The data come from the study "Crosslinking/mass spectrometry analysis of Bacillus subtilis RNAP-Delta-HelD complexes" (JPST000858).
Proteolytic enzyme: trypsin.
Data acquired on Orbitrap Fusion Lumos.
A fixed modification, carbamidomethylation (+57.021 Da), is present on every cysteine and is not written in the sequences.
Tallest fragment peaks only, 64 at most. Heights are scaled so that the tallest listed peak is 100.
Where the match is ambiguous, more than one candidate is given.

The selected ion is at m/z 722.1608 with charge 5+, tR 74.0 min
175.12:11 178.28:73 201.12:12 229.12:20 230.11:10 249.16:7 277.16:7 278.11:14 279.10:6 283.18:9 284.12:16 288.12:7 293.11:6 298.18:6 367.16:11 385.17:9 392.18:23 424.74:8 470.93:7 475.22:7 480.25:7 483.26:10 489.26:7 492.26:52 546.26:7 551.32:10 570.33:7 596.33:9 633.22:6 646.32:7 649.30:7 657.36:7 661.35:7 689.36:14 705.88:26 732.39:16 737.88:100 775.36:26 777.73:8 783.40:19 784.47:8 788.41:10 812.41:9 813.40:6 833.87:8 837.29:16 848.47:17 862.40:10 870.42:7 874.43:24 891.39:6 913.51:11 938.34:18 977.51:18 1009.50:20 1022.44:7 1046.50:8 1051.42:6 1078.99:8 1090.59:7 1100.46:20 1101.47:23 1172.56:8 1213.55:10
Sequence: APISSLYYNYSPGKAEYEVPGETIEGEM[+15.9949]VLKR
Reliability: good
Other candidates: none found
Mods: oxidation on M28
Theoretical neutral mass: 3605.7600 Da
Measured neutral mass: 3605.768 Da
Fragment annotation: 175.12 y1; 283.18 internal PGK; 284.12 internal PGE; 288.12 internal GET; 298.18 internal PIS; 385.17 internal PGET; 392.18 internal YEV; 424.74 y7++; 480.25 y8-H2O++; 483.26 internal PGKAE; 489.26 y8++; 492.26 y13+++; 551.32 b6-H2O; 596.33 y10++; 646.32 internal PGKAEY; 657.36 y12-CH4SO++; 689.36 y12++; 705.88 y13-CH4SO++; 732.39 b7; 737.88 y13++; 783.40 y21+++; 784.47 y7-CH4SO; 812.41 y22+++; 848.47 y7; 913.51 y8-CH4SO; 977.51 y8; 1009.50 b9; 1090.59 y9; 1172.56 b10